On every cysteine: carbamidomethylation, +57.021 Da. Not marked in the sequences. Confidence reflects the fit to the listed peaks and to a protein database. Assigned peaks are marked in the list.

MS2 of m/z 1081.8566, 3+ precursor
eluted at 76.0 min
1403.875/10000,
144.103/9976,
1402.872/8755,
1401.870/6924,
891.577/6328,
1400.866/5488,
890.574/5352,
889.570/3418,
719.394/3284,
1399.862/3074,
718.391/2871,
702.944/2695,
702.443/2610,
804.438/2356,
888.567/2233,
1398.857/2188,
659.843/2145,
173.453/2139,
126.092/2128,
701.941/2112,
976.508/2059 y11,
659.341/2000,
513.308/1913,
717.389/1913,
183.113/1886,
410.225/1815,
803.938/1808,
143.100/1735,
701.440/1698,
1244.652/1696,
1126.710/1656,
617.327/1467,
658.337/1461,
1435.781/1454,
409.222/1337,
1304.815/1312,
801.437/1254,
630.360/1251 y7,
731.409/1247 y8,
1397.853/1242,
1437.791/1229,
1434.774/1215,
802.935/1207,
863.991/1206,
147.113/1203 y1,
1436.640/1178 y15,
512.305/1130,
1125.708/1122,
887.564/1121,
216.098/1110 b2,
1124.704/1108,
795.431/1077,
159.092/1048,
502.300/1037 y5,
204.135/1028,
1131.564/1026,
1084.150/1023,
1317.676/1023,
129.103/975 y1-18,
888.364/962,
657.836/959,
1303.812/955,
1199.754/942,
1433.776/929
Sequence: SQSIAENYITQGVVGIFGCNEGSTTGAGNAIK (0.60); or another sequence or form (0.40)
Measured neutral mass: 3242.548 Da

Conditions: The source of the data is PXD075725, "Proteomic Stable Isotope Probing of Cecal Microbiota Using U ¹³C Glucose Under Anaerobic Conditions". Conditions of this sample: organism: mouse cecal microbiota; treatment: 100% U-13C glucose labelling; medium: deoxygenated M9 medium with 0.3 g/L sodium thioglycolate; setting: anaerobic incubation. Digestion enzyme: trypsin. Instrument used: Orbitrap Fusion Lumos. Fragmentation used: HCD.